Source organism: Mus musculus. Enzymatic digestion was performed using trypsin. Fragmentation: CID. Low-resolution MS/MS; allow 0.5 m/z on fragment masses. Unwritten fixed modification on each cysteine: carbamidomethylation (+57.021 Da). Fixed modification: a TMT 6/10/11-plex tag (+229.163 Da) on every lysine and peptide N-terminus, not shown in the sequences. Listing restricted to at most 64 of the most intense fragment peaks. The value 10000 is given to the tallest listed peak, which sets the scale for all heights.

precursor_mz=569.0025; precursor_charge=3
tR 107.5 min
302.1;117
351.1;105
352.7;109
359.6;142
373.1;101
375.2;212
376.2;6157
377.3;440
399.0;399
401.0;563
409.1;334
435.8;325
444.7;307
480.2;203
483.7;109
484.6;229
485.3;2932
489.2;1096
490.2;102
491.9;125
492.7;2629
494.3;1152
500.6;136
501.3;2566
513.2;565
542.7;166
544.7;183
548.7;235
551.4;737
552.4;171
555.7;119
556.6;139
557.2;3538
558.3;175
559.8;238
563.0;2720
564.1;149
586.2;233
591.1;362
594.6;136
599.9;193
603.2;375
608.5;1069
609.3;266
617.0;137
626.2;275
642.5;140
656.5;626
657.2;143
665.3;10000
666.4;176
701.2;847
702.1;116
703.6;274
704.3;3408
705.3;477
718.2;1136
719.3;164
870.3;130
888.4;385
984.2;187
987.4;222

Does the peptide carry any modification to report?
No.

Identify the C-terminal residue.
That is lysine (K).

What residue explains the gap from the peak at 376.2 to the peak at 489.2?
Observed difference: 113.0. Matching residue: leucine or isoleucine (L/I). Residue mass: 113.1.

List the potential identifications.
DVFLPSVDNLK
Conf.: almost certain, 99%

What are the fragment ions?
y1 376.2, y1 isotope 377.3, y5 2+ 409.1, b6 2+ 444.7, b7-H2O 2+ 485.3, y2 489.2, y2 isotope 490.2, y7-NH3 2+ or y7-H2O 2+ 492.7, b7 2+ 494.3, y7 2+ 501.3, precursor-H2O 3+ 563.0, y3-NH3 586.2, b3 591.1, y3 603.2, b9 2+ 608.5, b10 2+ 665.3, y4-NH3 701.2, y4-NH3 isotope 702.1, b4 704.3, b4 isotope 705.3, y4 718.2, y4 isotope 719.3, b6 888.4, b7 987.4